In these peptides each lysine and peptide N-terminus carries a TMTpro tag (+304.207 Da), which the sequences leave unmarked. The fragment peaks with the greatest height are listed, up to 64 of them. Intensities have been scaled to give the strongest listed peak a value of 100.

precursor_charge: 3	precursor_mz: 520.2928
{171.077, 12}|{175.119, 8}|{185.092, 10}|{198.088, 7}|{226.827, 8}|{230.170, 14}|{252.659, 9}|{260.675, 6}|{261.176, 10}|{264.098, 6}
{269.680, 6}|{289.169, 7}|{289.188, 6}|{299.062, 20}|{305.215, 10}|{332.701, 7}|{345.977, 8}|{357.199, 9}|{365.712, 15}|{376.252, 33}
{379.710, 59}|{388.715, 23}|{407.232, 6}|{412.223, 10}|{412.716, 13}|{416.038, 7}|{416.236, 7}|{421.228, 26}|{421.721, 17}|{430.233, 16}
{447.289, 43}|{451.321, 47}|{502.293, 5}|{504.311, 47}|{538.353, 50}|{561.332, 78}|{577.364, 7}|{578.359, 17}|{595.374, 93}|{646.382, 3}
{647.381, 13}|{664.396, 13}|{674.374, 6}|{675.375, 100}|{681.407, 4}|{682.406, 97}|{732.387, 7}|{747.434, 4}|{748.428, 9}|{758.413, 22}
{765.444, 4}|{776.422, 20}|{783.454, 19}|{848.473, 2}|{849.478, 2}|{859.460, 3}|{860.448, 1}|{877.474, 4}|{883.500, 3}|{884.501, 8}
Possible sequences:
* AAGGNTTSGSK - 0.99
Mods: only the fixed ones
Elemental formula: C52[13C]14H113N15[15N]4O23
Calculated monoisotopic mass: 1557.8608 Da
Precursor error: -2.7 ppm
Observed mass: 1557.857 Da
Residues whose order the peaks leave open: none
Annotation:
{171.077, 12} ?|{175.119, 8} ?|{185.092, 10} ?|{198.088, 7} ?|{226.827, 8} ?|{230.170, 14} ?|{252.659, 9} ?|{260.675, 6} y2-H2O²⁺|{261.176, 10} ?|{264.098, 6} ?
{269.680, 6} y2²⁺|{289.169, 7} ?|{289.188, 6} y3-H2O²⁺|{299.062, 20} ?|{305.215, 10} whole tag|{332.701, 7} y4-H2O²⁺|{345.977, 8} ?|{357.199, 9} ?|{365.712, 15} ?|{376.252, 33} b1
{379.710, 59} ?|{388.715, 23} ?|{407.232, 6} ?|{412.223, 10} ?|{412.716, 13} ?|{416.038, 7} ?|{416.236, 7} ?|{421.228, 26} ?|{421.721, 17} ?|{430.233, 16} ?
{447.289, 43} b2|{451.321, 47} y1|{502.293, 5} ?|{504.311, 47} b3|{538.353, 50} y2|{561.332, 78} b4|{577.364, 7} y3-H2O|{578.359, 17} ?|{595.374, 93} y3|{646.382, 3} ?
{647.381, 13} a5|{664.396, 13} y4-H2O|{674.374, 6} ?|{675.375, 100} b5|{681.407, 4} ?|{682.406, 97} y4|{732.387, 7} ?|{747.434, 4} ?|{748.428, 9} a6|{758.413, 22} b6-H2O
{765.444, 4} y5-H2O|{776.422, 20} b6|{783.454, 19} y5|{848.473, 2} ?|{849.478, 2} a7|{859.460, 3} b7-H2O|{860.448, 1} b7-NH3|{877.474, 4} b7|{883.500, 3} ?|{884.501, 8} y6

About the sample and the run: The protease here was trypsin. These spectra were measured on Orbitrap Fusion Lumos.